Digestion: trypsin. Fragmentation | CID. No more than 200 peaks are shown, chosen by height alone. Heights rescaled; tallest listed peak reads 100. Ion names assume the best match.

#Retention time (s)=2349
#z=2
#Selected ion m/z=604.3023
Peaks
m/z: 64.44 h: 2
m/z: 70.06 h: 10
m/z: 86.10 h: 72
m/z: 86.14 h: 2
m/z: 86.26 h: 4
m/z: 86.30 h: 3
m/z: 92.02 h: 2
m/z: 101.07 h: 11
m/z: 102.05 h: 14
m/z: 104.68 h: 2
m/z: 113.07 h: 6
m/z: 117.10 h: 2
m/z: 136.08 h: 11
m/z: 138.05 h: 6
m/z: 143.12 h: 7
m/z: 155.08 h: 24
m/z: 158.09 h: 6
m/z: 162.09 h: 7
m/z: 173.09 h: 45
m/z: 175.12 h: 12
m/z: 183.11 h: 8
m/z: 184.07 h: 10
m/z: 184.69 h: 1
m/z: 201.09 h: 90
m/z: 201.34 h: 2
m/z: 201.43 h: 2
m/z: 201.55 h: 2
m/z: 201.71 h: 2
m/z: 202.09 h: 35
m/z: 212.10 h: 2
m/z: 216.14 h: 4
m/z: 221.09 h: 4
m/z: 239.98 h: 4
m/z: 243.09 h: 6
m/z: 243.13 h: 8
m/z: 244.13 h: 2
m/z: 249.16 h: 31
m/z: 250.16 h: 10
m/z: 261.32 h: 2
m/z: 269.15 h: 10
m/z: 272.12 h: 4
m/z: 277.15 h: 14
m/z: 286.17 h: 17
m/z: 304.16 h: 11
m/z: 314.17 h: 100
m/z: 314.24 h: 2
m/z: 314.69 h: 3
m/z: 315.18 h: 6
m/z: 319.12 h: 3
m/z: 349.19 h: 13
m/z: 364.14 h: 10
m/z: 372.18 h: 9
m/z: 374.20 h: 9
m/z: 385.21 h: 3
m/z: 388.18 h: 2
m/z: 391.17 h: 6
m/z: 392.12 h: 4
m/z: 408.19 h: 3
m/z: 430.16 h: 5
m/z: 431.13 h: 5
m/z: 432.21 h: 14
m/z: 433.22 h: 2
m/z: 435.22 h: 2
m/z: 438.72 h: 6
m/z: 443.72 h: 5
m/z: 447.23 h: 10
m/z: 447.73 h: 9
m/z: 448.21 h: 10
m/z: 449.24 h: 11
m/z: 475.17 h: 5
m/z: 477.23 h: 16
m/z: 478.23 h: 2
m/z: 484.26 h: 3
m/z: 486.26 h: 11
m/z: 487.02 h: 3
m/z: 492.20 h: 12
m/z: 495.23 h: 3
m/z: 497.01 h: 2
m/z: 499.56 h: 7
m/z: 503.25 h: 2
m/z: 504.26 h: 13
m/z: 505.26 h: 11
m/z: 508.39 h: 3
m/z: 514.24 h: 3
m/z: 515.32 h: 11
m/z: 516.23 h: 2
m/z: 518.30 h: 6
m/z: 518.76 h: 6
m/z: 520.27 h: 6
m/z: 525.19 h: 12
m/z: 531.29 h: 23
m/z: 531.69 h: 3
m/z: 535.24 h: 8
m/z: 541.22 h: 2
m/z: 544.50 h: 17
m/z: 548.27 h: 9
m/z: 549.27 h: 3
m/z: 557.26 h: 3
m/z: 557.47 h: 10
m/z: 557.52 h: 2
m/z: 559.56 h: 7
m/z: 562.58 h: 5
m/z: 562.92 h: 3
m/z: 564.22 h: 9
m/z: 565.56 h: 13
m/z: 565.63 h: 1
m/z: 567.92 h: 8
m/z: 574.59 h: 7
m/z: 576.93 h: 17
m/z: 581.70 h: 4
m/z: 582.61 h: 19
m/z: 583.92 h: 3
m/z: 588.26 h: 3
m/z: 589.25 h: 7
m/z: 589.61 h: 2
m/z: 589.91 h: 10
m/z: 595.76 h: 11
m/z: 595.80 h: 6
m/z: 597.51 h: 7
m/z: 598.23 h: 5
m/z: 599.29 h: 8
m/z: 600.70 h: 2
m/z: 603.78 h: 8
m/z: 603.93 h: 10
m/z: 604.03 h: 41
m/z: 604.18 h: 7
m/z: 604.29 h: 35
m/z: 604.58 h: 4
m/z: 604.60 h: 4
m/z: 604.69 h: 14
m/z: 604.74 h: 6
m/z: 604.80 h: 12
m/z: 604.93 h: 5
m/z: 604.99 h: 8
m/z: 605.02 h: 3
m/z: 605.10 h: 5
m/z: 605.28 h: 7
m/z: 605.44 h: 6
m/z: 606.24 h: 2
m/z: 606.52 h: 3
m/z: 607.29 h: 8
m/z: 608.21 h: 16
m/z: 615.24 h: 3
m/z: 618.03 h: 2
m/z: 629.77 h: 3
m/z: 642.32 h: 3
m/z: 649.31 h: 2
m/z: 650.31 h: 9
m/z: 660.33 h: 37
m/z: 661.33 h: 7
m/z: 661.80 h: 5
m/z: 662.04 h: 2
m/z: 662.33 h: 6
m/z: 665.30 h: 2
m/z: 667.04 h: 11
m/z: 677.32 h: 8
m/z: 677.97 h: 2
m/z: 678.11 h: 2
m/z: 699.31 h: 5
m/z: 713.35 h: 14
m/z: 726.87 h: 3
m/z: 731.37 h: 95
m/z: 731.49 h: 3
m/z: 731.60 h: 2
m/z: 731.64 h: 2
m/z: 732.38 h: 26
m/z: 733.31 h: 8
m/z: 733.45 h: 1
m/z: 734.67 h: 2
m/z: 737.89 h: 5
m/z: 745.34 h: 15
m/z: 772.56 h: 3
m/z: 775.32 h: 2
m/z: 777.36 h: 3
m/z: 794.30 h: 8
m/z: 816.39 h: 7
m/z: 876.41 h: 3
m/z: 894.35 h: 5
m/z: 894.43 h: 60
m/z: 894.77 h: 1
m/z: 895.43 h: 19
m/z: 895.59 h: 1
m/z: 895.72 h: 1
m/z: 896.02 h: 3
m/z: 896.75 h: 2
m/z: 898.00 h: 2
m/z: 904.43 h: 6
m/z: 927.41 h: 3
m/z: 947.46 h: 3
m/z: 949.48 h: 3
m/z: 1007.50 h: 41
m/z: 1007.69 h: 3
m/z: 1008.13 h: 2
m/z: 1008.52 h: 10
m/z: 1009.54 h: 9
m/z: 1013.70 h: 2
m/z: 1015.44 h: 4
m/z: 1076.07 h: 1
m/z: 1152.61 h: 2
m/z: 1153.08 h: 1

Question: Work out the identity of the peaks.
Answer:
m/z 314.17: b_3
m/z 731.37: y_6
m/z 201.09: b_2
m/z 86.10: immonium L/I
m/z 894.43: y_7
m/z 173.09: a_2
m/z 1007.50: y_8
m/z 660.33: y_5
m/z 531.29: y_4
m/z 895.43: y_7 M+1
m/z 286.17: a_3
m/z 477.23: b_4
m/z 432.21: y_3
m/z 102.05: immonium E
m/z 277.15: int. LY
m/z 713.35: y_6-18
m/z 504.26: y_8(2+)
m/z 175.12: y_1
m/z 136.08: immonium Y
m/z 304.16: y_2
m/z 1008.52: y_8 M+1
m/z 548.27: b_5
m/z 677.32: b_6
m/z 661.33: y_5 M+1
m/z 438.72: y_7-18(2+)
m/z 520.27: a_5
m/z 662.33: y_5 M+2
m/z 904.43: b_8
m/z 595.80: p-17(2+)
m/z 549.27: b_5 M+1
m/z 876.41: y_7-18
m/z 642.32: y_5-18

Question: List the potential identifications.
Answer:
1. AELYAEVQER - confident, 99%